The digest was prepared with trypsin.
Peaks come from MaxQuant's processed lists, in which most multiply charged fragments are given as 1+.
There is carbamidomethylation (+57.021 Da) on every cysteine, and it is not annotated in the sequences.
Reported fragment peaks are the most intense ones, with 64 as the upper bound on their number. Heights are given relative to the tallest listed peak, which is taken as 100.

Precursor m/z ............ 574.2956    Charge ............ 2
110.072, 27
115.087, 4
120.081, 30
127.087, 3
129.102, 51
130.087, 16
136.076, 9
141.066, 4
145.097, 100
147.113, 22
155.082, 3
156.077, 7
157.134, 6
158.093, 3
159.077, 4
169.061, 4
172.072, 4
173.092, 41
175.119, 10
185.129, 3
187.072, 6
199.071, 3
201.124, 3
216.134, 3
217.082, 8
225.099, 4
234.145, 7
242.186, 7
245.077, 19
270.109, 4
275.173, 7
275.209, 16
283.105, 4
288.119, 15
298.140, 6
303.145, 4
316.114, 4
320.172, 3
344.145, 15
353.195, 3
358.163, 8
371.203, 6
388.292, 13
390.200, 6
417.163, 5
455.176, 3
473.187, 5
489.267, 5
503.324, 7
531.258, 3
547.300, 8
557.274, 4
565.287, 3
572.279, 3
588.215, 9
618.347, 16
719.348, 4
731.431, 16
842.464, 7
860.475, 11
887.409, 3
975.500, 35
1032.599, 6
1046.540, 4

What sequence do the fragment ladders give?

A precursor at m/z 574.2956 with charge 2+ means a neutral mass of 1146.577 Da.

y ions, from the C-terminus, starting at water plus a proton (19.018):
y1 147.113: +128.095 = K
y2 275.209: +128.096 = K
y3 388.292: +113.083 = L/I
y4 503.324: +115.032 = D
y5 618.347: +115.023 = D
y6 731.431: +113.084 = L/I
y7 860.475: +129.044 = E
y8 975.500: +115.025 = D
y9 1046.540: +71.040 = A
Final y -> MH+: 101.04 = T

From the N-terminus, the b series, with one proton (1.007) as its origin:
b2 173.092: +172.085 = perhaps A + T (order unknown)
b3 288.119: +115.027 = D
b4 417.163: +129.044 = E

The peptide TADEIDDLKK is the match, with a theoretical mass of 1146.577 Da. The ladders do not distinguish L from I.

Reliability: 0.99
Labelled peaks:
129.102	y1-H2O+
130.087	y1-NH3+
145.097	a2+
147.113	y1+
155.082	b2-H2O+
159.077	int. AD-CO
173.092	b2+
187.072	int. AD
217.082	int. DE-CO
242.186	int. LK
245.077	int. DE
270.109	b3-H2O+
275.209	y2+
288.119	b3+
316.114	int. ADE
344.145	int. IDD
358.163	int. DEI
388.292	y3+
417.163	b4+
473.187	int. DEID
503.324	y4+
565.287	prec-H2O++
618.347	y5+
731.431	y6+
842.464	y7-H2O+
860.475	y7+
975.500	y8+
1046.540	y9+